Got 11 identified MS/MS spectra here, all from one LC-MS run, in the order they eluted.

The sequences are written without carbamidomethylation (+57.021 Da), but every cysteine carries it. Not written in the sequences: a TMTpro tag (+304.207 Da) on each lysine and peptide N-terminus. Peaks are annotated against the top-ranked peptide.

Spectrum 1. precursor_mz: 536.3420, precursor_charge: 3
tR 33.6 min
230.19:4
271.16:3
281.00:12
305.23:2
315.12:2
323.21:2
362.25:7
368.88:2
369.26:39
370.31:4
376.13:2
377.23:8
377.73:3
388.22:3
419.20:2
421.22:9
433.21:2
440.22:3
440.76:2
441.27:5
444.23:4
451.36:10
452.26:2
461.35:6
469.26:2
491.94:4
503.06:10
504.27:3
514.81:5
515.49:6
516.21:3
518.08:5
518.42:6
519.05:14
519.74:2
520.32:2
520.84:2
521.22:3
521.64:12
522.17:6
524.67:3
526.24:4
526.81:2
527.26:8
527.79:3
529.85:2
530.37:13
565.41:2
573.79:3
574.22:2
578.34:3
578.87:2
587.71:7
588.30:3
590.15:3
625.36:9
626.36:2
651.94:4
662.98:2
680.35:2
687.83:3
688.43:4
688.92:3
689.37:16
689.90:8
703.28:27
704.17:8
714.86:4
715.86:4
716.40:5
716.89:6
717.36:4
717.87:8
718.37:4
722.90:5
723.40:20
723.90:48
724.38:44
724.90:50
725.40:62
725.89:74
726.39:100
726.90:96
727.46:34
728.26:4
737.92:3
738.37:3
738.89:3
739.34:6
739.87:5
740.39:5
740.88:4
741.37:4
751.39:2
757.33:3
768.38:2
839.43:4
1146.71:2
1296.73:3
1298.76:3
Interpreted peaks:
- 451.36: y1
- 452.26: y1 M+1
- 461.35: b1
- 491.94: b6^2+
- 578.87: b8^2+
- 625.36: y3
- 626.36: y3 M+1
- 726.39: y4
- 768.38: b4
- 839.43: y5
- 1146.71: y8
Top candidate: RPPILTSSK (0.90)
Calculated mass: 1606.0063 Da
Precursor mass error: -1.3 ppm
Backbone bonds with an ion: 5 of 8
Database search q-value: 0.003
Neutral mass: 1606.004 Da
Stretches of unproven order: P2-I4

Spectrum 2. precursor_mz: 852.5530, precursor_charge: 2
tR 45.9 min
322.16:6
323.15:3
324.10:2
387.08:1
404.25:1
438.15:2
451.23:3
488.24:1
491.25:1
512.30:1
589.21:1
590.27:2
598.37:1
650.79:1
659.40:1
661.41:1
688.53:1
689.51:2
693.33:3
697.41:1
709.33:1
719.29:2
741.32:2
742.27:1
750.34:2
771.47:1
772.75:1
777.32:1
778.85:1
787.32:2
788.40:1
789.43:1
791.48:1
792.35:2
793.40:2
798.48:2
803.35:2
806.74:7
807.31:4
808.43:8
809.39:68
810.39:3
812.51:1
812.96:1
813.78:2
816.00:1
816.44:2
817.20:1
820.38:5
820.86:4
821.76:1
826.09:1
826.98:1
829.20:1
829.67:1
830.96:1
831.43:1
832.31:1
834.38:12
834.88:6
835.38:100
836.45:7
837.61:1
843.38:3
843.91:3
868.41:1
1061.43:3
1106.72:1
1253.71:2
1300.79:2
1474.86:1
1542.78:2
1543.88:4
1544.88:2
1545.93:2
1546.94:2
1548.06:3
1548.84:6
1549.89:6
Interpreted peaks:
- 451.23: y1
- 808.43: a2
- 1253.71: b6
Top candidate: VKGNVFK (0.90)
Calculated mass: 1703.0916 Da
Precursor mass error: -0.1 ppm
Backbone bonds with an ion: 1 of 6
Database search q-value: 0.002
Neutral mass: 1703.091 Da
Stretches of unproven order: V1-F6

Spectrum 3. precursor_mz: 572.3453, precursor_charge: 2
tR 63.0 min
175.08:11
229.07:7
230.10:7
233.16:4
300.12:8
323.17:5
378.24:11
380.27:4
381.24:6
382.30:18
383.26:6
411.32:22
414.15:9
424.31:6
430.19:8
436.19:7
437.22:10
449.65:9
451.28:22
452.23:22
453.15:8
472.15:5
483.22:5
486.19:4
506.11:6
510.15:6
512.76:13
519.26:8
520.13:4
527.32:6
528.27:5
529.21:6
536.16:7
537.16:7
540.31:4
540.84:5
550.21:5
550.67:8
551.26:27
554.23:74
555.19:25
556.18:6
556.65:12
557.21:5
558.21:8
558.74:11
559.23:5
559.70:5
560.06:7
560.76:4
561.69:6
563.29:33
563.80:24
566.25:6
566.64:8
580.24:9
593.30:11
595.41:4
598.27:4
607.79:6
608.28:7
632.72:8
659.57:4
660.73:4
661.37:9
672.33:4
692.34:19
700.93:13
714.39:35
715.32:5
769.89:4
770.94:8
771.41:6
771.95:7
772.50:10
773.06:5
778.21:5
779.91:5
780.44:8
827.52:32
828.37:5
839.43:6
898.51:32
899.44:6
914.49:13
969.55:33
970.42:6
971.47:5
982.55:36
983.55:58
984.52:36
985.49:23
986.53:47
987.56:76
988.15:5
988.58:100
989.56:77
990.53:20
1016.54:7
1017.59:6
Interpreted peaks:
- 175.08: y1
- 229.07: y2-NH3
- 300.12: y3-NH3
- 424.31: a1
- 430.19: y4
- 452.23: b1
- 453.15: b1 M+1
- 551.26: b2
- 563.29: parent-H2O^2+
- 593.30: y5
- 692.34: y6
- 714.39: b3
- 715.32: b3 M+1
- 827.52: b4
- 828.37: b4 M+1
- 898.51: b5
- 899.44: b5 M+1
- 969.55: b6
- 970.42: b6 M+1
Top candidate: FVYIAAR (0.99)
Calculated mass: 1142.6773 Da
Precursor mass error: -1.1 ppm
Backbone bonds with an ion: 6 of 6
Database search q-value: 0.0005
Neutral mass: 1142.676 Da
Stretches of unproven order: none

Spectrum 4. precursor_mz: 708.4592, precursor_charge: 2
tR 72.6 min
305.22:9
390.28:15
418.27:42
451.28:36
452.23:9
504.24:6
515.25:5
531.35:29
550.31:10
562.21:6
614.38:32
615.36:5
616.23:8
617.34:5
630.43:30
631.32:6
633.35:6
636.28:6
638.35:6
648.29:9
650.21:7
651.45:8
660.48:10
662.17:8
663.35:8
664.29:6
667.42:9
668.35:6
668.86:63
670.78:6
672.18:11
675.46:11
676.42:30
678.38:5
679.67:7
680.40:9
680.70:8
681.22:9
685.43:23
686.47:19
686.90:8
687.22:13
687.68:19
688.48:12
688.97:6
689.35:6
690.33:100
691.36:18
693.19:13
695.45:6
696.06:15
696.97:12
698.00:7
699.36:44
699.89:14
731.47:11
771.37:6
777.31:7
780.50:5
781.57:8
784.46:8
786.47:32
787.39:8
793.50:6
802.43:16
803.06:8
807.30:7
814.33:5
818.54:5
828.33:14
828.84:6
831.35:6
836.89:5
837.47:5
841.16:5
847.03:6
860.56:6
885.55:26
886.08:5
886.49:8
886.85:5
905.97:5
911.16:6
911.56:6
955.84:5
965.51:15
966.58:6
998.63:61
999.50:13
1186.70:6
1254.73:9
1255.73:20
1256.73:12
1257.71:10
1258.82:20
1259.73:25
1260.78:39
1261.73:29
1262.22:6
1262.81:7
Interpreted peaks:
- 390.28: a1
- 418.27: b1
- 451.28: y1
- 452.23: y1 M+1
- 531.35: b2
- 614.38: y2
- 615.36: y2 M+1
- 630.43: b3
- 631.32: b3 M+1
- 667.42: y3-H2O
- 685.43: y3
- 699.36: parent-H2O^2+
- 731.47: b4
- 784.46: b5-H2O
- 786.47: y4
- 787.39: y4 M+1
- 802.43: b5
- 885.55: y5
- 965.51: b6
- 966.58: b6 M+1
- 998.63: y6
- 999.50: y6 M+1
Top candidate: IIVTAYK (0.99)
Calculated mass: 1414.9045 Da
Precursor mass error: -0.4 ppm
Backbone bonds with an ion: 6 of 6
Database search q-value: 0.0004
Neutral mass: 1414.904 Da
Stretches of unproven order: none

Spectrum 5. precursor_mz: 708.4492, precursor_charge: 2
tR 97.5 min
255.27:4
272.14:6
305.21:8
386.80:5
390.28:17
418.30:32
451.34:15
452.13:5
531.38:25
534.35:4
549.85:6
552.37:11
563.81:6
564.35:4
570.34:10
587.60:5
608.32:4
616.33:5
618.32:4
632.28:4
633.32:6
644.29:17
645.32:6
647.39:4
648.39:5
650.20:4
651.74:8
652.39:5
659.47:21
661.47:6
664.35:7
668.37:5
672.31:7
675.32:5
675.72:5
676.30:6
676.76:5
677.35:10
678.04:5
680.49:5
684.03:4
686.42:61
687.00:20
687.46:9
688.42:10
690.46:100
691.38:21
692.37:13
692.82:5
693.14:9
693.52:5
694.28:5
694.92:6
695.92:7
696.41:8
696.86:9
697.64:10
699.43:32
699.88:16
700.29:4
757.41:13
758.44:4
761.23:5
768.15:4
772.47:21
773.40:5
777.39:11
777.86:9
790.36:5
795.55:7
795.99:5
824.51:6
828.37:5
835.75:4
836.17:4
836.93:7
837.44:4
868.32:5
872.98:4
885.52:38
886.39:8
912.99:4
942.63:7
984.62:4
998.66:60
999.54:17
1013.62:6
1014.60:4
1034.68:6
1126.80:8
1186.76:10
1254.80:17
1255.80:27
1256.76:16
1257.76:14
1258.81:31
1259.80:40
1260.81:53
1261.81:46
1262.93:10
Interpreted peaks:
- 272.14: y2
- 390.28: a1
- 418.30: b1
- 531.38: b2 or y5
- 644.29: y6
- 645.32: y6 M+1
- 659.47: b3
- 699.43: parent-H2O^2+
- 757.41: y7
- 758.44: y7 M+1
- 772.47: b4
- 773.40: b4 M+1
- 885.52: y8
- 886.39: y8 M+1
- 942.63: b6
- 998.66: y9
- 999.54: y9 M+1
- 1126.80: b8-H2O
Top candidate: IIQLLGTTPR (0.99)
Calculated mass: 1414.8832 Da
Precursor mass error: +0.4 ppm
Backbone bonds with an ion: 6 of 9
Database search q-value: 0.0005
Neutral mass: 1414.884 Da
Stretches of unproven order: L5-G6, P9-R10

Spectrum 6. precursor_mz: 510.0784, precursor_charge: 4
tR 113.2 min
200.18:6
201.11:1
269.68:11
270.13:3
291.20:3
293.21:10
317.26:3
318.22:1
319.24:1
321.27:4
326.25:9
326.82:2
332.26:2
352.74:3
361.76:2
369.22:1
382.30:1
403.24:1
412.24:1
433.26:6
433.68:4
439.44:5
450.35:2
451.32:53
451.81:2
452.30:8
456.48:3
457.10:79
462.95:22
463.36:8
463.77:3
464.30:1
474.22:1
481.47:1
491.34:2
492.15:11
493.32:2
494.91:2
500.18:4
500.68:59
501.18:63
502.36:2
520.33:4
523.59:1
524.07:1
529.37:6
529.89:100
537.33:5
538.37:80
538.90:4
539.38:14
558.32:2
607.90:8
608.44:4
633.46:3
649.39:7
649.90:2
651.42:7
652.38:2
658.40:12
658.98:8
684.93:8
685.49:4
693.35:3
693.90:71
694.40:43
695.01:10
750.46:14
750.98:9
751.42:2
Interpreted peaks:
- 269.68: y2^2+
- 326.25: y3^2+
- 451.32: y1
- 520.33: y2-H2O
- 538.37: y2
- 607.90: b8^2+
- 633.46: y3-H2O
- 651.42: y3
- 652.38: y3 M+1
- 658.40: b9^2+
- 693.90: b10^2+
- 750.46: b11^2+
Top candidate: IRVESLLVTAISK (0.99)
Calculated mass: 2036.2855 Da
Precursor mass error: -0.5 ppm
Backbone bonds with an ion: 5 of 12
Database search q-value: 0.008
Neutral mass: 2036.284 Da
Stretches of unproven order: I1-V8

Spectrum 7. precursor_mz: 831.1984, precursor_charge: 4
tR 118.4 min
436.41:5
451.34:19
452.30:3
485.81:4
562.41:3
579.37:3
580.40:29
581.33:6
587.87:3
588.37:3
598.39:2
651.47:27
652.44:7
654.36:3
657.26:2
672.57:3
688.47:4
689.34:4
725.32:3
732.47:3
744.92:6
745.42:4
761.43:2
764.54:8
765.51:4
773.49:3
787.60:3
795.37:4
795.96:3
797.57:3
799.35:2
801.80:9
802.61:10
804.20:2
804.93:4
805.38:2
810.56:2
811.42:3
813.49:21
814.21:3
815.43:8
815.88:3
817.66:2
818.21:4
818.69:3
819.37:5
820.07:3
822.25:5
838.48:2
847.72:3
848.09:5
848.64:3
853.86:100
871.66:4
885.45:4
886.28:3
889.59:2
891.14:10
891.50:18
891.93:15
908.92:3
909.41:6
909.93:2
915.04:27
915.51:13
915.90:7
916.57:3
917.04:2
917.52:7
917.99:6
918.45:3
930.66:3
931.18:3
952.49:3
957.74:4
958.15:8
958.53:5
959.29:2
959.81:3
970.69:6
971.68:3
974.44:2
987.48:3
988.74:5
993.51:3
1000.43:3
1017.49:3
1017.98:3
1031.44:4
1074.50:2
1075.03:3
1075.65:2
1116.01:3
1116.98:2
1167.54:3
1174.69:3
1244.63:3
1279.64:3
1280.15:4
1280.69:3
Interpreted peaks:
- 451.34: y1
- 452.30: y1 M+1
- 580.40: y2
- 581.33: y2 M+1
- 651.47: y3
- 652.44: y3 M+1
- 764.54: y4
- 765.51: y4 M+1
- 802.61: b5
- 853.86: b20^3+
- 889.59: b6
- 970.69: b7-H2O
- 971.68: b7-H2O M+1
- 988.74: b7
- 1174.69: b8
Top candidate: LATVISVWNSDTQNPYHQQALAEK (0.99)
Calculated mass: 3320.7650 Da
Precursor mass error: -0.2 ppm
Backbone bonds with an ion: 8 of 23
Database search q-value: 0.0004
Neutral mass: 3320.764 Da
Stretches of unproven order: L1-I5, N9-A20

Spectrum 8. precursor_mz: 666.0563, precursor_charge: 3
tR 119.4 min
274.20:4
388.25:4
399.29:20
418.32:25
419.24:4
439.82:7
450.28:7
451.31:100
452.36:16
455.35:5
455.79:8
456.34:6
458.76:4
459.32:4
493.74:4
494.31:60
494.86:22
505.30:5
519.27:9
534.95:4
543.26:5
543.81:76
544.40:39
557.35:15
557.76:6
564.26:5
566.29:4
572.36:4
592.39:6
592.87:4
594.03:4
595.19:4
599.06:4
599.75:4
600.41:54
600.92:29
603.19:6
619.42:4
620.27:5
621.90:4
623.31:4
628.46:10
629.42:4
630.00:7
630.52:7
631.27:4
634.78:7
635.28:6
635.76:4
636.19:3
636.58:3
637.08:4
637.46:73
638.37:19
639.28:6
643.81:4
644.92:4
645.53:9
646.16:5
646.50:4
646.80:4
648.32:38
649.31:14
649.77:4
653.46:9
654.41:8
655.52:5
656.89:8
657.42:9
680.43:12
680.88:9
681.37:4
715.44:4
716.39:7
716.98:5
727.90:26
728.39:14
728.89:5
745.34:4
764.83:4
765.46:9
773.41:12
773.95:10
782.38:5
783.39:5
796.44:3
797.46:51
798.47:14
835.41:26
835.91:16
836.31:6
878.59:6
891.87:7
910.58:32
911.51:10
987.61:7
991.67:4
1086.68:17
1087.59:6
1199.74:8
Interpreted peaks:
- 399.29: y3^2+
- 418.32: b1
- 419.24: b1 M+1
- 451.31: y1
- 452.36: y1 M+1
- 455.79: y4^2+
- 458.76: b6^2+
- 494.31: b7^2+
- 543.81: b8^2+
- 600.41: b9^2+ or a3
- 619.42: y2-H2O
- 628.46: b3
- 629.42: b3 M+1
- 637.46: y2
- 638.37: y2 M+1
- 680.43: b10^2+
- 715.44: b4
- 773.41: b11^2+
- 797.46: y3
- 798.47: y3 M+1
- 910.58: y4
- 911.51: y4 M+1
- 987.61: b7
- 1086.68: b8
- 1087.59: b8 M+1
- 1199.74: b9
Top candidate: LPLSSNAVLCWK (0.99)
Calculated mass: 1995.1472 Da
Precursor mass error: -0.1 ppm
Backbone bonds with an ion: 9 of 11
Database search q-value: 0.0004
Neutral mass: 1995.147 Da
Stretches of unproven order: P2-L3, S5-N6

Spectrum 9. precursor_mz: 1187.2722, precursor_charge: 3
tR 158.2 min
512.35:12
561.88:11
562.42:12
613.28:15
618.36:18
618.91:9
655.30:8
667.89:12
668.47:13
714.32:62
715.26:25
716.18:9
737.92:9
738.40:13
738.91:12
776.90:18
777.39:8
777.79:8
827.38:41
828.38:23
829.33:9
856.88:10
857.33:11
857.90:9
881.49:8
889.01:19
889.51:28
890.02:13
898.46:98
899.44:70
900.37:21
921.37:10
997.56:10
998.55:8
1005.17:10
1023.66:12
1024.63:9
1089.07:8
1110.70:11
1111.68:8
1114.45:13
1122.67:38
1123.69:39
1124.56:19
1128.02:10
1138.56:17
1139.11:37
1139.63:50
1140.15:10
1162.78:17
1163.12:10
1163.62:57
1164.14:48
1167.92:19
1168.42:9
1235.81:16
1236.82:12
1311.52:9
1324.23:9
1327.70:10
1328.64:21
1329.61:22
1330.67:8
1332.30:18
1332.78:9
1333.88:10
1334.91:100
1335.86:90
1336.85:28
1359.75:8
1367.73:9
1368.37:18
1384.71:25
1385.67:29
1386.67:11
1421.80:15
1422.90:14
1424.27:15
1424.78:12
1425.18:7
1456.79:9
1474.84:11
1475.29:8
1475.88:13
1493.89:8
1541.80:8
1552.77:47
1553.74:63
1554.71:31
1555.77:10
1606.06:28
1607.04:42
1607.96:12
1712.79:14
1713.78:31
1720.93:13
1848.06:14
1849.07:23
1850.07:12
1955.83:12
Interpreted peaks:
- 613.28: y4
- 655.30: y11-H2O^2+
- 714.32: y5
- 715.26: y5 M+1
- 776.90: y14^2+
- 827.38: y6
- 828.38: y6 M+1
- 856.88: y15^2+
- 898.46: y7
- 899.44: y7 M+1
- 997.56: y8
- 998.55: y8 M+1
- 1023.66: b6
- 1024.63: b6 M+1
- 1110.70: y9
- 1111.68: y9 M+1
- 1122.67: b7
- 1163.12: y22^2+
- 1235.81: b8
- 1236.82: b8 M+1
- 1327.70: y11
- 1334.91: b9
- 1335.86: b9 M+1
- 1384.71: y12
- 1421.80: b10
- 1422.90: b10 M+1
- 1424.27: b25^2+
- 1475.88: b11-NH3
- 1552.77: y14
- 1606.06: b12
- 1712.79: y15
- 1848.06: b15
Top candidate: LYQSNLVLVSAINGACPAGGCLVALTCDYR (0.99)
Calculated mass: 3558.7958 Da
Precursor mass error: -0.3 ppm
Backbone bonds with an ion: 16 of 29
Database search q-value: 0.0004
Neutral mass: 3558.795 Da
Stretches of unproven order: L1-L6, A11-I12, N13-A15, P17-A18, G20-C21, C27-R30

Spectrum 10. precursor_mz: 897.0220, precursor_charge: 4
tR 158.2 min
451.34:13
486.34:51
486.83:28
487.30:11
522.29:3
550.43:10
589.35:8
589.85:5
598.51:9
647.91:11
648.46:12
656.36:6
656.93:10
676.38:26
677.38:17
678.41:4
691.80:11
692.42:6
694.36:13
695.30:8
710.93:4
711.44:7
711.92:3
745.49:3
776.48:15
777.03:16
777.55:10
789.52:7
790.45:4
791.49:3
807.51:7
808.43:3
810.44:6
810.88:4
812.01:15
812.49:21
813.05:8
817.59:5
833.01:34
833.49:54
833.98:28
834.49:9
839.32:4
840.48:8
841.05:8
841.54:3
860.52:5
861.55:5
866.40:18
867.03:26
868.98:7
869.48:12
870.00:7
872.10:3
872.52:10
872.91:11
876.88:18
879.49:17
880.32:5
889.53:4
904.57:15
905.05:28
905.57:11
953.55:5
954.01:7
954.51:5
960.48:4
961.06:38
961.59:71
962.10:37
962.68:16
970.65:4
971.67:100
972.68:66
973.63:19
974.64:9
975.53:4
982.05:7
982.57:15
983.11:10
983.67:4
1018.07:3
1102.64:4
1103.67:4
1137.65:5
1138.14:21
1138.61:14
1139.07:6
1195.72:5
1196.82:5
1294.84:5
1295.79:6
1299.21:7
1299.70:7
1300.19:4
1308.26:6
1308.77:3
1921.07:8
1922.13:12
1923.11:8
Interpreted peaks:
- 451.34: y1
- 486.34: y7^2+
- 550.43: y2
- 598.51: b10^2+
- 656.36: y11^2+
- 776.48: b14^2+
- 812.01: b15^2+
- 817.59: y5
- 833.01: y15^2+
- 869.48: b17^2+
- 889.53: y16^2+
- 904.57: b18^2+
- 954.51: y7-NH3
- 961.06: b19^2+
- 971.67: y7
- 972.68: y7 M+1
- 982.05: y19^2+
- 1196.82: y10-H2O
- 1921.07: b19
- 1922.13: b19 M+1
Top candidate: GPPPSGIATLVSGIAGGAIPGQAPGSVPGPGLVK (0.90)
Calculated mass: 3584.0587 Da
Precursor mass error: +0.1 ppm
Backbone bonds with an ion: 11 of 33
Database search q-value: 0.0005
Neutral mass: 3584.059 Da
Stretches of unproven order: G1-L10, V11-I14, P20-A23, P24-V27, P28-G29, P30-L32

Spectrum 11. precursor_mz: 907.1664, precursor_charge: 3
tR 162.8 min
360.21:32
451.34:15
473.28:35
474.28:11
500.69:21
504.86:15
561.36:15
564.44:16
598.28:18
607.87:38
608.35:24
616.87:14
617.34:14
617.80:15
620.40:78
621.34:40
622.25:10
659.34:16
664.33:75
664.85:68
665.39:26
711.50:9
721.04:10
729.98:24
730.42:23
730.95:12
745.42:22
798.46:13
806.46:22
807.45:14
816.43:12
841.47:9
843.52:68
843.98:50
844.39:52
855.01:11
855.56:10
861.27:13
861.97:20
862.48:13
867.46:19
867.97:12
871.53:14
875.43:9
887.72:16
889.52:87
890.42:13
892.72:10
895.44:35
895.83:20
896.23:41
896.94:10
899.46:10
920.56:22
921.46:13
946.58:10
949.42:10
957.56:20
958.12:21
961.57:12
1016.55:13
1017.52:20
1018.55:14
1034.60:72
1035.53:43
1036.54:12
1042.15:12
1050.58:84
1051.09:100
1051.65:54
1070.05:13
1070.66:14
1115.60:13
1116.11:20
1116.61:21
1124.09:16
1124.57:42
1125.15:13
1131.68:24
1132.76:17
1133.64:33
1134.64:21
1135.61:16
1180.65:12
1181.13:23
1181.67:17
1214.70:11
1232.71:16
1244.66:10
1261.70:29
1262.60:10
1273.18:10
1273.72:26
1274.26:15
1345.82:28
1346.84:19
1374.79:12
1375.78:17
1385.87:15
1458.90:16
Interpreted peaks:
- 360.21: y3
- 473.28: y4
- 474.28: y4 M+1
- 617.34: b3
- 620.40: y5
- 621.34: y5 M+1
- 664.33: b10-H2O^2+
- 729.98: b11^2+
- 745.42: b4
- 806.46: y6
- 807.45: y6 M+1
- 843.52: b13^2+
- 920.56: y7
- 921.46: y7 M+1
- 957.56: b15^2+
- 961.57: b6
- 1016.55: y8-H2O
- 1017.52: y8-NH3
- 1034.60: y8
- 1035.53: y8 M+1
- 1050.58: b16^2+
- 1116.61: y9-NH3
- 1124.57: b17^2+
- 1131.68: b8
- 1132.76: b8 M+1
- 1133.64: y9
- 1134.64: y9 M+1
- 1180.65: b18^2+
- 1214.70: b9-H2O
- 1232.71: b9
- 1261.70: y10
- 1262.60: y10 M+1
- 1273.18: b20^2+
- 1345.82: b10
- 1346.84: b10 M+1
- 1374.79: y11
- 1458.90: b11
Top candidate: QLAQDTGLTILQVNNWFINAR (0.99)
Calculated mass: 2718.4778 Da
Precursor mass error: -0.2 ppm
Backbone bonds with an ion: 15 of 20
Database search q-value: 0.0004
Neutral mass: 2718.477 Da
Stretches of unproven order: Q1-A3, D5-T6, G7-L8, N19-A20

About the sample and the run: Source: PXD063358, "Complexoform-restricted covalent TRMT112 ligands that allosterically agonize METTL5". organism=Homo sapiens. Conditions of this sample: strain: Ramos; material: cells; extract: streptavidin enrichment of probe-labelled proteins (protein-directed ABPP); method: TMT multiplex, MS3, Orbitrap; multiplexed conditions: DMSO or competitors FWG-1A, FWG-1B, FWG-2A, FWG-2B (50 µM, 3 h) followed by alkyne probes FWG-3A, FWG-3B, FWG-4A, FWG-4B (10 µM, 1 h); fraction: 01. Proteins were cut into peptides with trypsin. Frag. method: CID. Fragment masses are of low resolution, good to about 0.5 m/z.